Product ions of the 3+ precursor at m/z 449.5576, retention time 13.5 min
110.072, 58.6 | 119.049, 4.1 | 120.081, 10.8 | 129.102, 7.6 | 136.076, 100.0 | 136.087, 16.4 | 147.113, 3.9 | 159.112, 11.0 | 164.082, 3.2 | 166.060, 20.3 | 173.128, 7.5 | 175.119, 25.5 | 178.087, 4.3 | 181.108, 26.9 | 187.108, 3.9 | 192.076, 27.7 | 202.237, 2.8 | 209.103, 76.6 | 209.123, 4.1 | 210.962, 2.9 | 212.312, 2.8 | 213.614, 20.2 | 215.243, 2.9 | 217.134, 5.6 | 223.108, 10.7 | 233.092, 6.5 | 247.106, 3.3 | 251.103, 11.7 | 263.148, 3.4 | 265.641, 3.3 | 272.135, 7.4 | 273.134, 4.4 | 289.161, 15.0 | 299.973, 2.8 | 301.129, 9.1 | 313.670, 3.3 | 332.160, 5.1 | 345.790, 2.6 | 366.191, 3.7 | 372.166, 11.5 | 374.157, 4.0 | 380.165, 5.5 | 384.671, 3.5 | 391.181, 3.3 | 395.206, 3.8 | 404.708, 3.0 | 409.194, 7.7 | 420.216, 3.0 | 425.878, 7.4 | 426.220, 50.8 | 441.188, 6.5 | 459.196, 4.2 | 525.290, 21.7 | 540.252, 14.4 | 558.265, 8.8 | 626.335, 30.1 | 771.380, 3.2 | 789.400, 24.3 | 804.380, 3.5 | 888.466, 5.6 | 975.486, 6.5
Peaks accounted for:
175.119  y1
289.161  y2
426.220  y3
213.614  y3^2
525.290  y4
263.148  y4^2
626.335  y5
313.670  y5^2
789.400  y6
395.206  y6^2
888.466  y7
425.878  y10^3
209.103  b2
372.166  b3
459.196  b4
558.265  b5
272.135  y2-NH3
409.194  y3-NH3
771.380  y6-H2O
441.188  b4-H2O
540.252  b5-H2O
181.108  a2
159.112  internal SV-CO
187.108  internal SV
223.108  internal YS-CO
233.092  internal YS-H2O
251.103  internal YS
273.134  internal HY-CO
301.129  internal HY
110.072  imm H
136.076  imm Y
Possible sequences:
1) AHYSVYTVHNR (confidence 99%)
Chemical formula: C60H87N19O17
Matched intensity: 77%
Bonds covered: 10 of 10
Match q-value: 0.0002
From protein: Proteoglycan 4 isoform X1 (LOC106584136, A0A1S3PA95)
Protein positions: 653-663

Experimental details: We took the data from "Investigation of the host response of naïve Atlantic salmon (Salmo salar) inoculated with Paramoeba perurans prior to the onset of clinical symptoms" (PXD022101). The sample under study is from Salmo salar. Sample details: material: blood serum. Protease: trypsin. Fragmentation by HCD; spectra measured on Q Exactive.